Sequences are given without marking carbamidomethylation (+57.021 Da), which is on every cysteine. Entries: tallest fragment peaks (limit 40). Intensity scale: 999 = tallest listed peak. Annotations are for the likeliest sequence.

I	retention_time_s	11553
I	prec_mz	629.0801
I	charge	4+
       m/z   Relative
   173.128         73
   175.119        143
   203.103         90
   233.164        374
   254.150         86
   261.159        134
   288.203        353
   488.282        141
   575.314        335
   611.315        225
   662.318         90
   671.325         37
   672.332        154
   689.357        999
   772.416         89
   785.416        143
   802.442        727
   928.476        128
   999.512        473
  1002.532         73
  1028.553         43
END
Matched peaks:
175.12	y1 +R
288.20	y2 +L
488.28	y4 +AE
575.31	y5 +S
689.36	y6 +N
802.44	y7 +L
203.10	b2 +TT
671.33	b13++
672.33	y6-NH3
785.42	y7-NH3
662.32	b13-H2O++
Ranking:
1. TTYSNPPTHGATIVATVLNSAELR (90%)
Modifications: none
Molecular formula: C109H177N31O37
Monoisotopic mass: 2512.2922 Da
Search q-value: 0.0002
Protein's organism: Pseudomonas putida
Observed mass: 2512.291 Da
Order not shown by the fragments: Y3-I13, V14-V17, A21-E22

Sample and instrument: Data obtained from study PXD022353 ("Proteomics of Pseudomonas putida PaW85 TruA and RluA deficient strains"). Organism: Pseudomonas putida KT2440. Sample conditions: strain: PaW85 (KT2440 isogenic); material: whole cells; genotype: rluA deletion; medium: M9 glucose + casamino acids; time: mid-log phase. The digestion used trypsin. Run on LTQ Orbitrap XL.